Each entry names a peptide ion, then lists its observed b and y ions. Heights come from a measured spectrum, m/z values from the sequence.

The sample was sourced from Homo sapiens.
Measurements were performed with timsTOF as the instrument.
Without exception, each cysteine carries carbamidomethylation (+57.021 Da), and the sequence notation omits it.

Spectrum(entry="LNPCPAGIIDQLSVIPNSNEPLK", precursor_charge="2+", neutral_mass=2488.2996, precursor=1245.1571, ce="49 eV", msms={485.218: (47, "b4"), 486.292: (44, "y4"), 653.308: (67, "b6"), 687.367: (24, "y6"), 710.329: (57, "b7"), 823.413: (45, "b8"), 898.463: (48, "y8"), 936.497: (40, "b9"), 1011.547: (24, "y9"), 1051.524: (79, "b10"), 1179.583: (100, "b11"), 1197.647: (24, "y11"), 1310.731: (21, "y12"), 1438.790: (38, "y13"), 1478.767: (34, "b14"), 1591.851: (40, "b15")})

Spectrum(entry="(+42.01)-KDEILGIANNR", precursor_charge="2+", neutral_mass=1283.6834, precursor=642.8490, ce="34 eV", msms={286.140: (57, "b2"), 403.205: (39, "y3"), 415.182: (50, "b3"), 474.242: (42, "y4"), 528.266: (32, "b4"), 587.326: (91, "y5"), 641.350: (42, "b5"), 644.347: (100, "y6"), 698.372: (49, "b6"), 757.432: (63, "y7"), 811.456: (79, "b7"), 870.516: (62, "y8"), 882.493: (53, "b8"), 996.536: (19, "b9"), 999.558: (19, "y9"), 1110.579: (21, "b10"), 1114.585: (64, "y10")})

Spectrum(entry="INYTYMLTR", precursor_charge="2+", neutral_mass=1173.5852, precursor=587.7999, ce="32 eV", msms={228.134: (65, "b2"), 492.245: (80, "b4"), 520.291: (100, "y4"), 655.309: (45, "b5"), 683.354: (81, "y5"), 784.402: (65, "y6"), 947.466: (75, "y7"), 1061.508: (67, "y8")})

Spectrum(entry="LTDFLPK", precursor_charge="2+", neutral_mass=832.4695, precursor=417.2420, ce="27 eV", msms={215.139: (36, "b2"), 244.166: (27, "y2"), 330.166: (35, "b3"), 357.250: (50, "y3"), 590.318: (29, "b5"), 619.345: (54, "y5"), 720.393: (100, "y6")})

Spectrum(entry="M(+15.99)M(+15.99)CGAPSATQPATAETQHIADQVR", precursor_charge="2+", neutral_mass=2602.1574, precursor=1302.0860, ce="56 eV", msms={402.246: (100, "y3"), 588.310: (59, "y5"), 701.394: (63, "y6"), 1067.559: (80, "y9"), 1267.639: (55, "y11"), 1368.687: (44, "y12"), 1536.776: (63, "y14")})

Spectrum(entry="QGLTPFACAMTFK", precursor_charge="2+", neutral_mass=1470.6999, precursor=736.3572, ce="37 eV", msms={299.171: (69, "b3"), 395.229: (86, "y3"), 400.219: (52, "b4"), 526.269: (24, "y4"), 597.307: (44, "y5"), 644.340: (54, "b6"), 715.377: (46, "b7"), 757.337: (80, "y6"), 828.374: (39, "y7"), 875.408: (50, "b8"), 975.443: (63, "y8"), 1072.495: (100, "y9"), 1173.543: (41, "y10"), 1286.627: (28, "y11")})

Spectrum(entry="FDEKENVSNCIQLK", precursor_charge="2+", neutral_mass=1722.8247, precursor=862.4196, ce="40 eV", msms={260.197: (75, "y2"), 388.255: (50, "y3"), 501.340: (40, "y4"), 520.240: (100, "b4"), 649.283: (69, "b5"), 763.326: (27, "b6"), 775.413: (42, "y6"), 862.394: (69, "b7"), 862.445: (75, "y7"), 1075.556: (53, "y9"), 1204.599: (57, "y10"), 1336.584: (65, "b11")})

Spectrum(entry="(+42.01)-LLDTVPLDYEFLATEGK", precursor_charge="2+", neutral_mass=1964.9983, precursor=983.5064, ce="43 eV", msms={269.186: (97, "b2"), 333.177: (67, "y3"), 384.213: (55, "b3"), 434.225: (24, "y4"), 485.261: (100, "b4"), 505.262: (56, "y5"), 584.329: (30, "b5"), 618.346: (49, "y6"), 765.414: (37, "y7"), 794.466: (43, "b7"), 1057.520: (60, "y9"), 1072.556: (33, "b9"), 1172.547: (26, "y10"), 1382.684: (37, "y12"), 1697.827: (23, "y15")})

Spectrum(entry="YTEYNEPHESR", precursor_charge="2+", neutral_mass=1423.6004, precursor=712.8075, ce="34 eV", msms={262.151: (26, "y2"), 265.118: (20, "b2"), 391.194: (20, "y3"), 394.161: (15, "b3"), 528.253: (30, "y4"), 557.224: (20, "b4"), 625.305: (100, "y5"), 671.267: (24, "b5"), 754.348: (23, "y6"), 800.310: (21, "b6"), 868.391: (20, "y7"), 897.362: (9, "b7"), 1031.454: (19, "y8"), 1034.421: (13, "b8"), 1160.497: (27, "y9"), 1163.464: (17, "b9"), 1261.544: (16, "y10")})

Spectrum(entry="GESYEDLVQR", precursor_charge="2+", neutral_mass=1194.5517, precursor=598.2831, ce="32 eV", msms={274.103: (73, "b3"), 303.178: (91, "y2"), 402.246: (44, "y3"), 515.330: (89, "y4"), 630.357: (67, "y5"), 759.400: (60, "y6"), 893.389: (38, "b8"), 922.463: (100, "y7"), 1009.495: (75, "y8")})

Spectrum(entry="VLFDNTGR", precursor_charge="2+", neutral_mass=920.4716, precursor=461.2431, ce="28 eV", msms={333.188: (14, "y3"), 447.231: (28, "y4"), 562.258: (37, "y5"), 690.346: (8, "b6"), 709.326: (100, "y6"), 822.410: (30, "y7")})

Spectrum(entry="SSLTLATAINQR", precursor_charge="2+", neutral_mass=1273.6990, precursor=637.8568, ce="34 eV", msms={389.203: (10, "b4"), 417.220: (11, "y3"), 502.287: (17, "b5"), 530.305: (39, "y4"), 601.342: (46, "y5"), 702.389: (33, "y6"), 773.426: (100, "y7"), 886.510: (13, "y8"), 972.536: (8, "b10"), 987.558: (13, "y9"), 1100.642: (10, "y10")})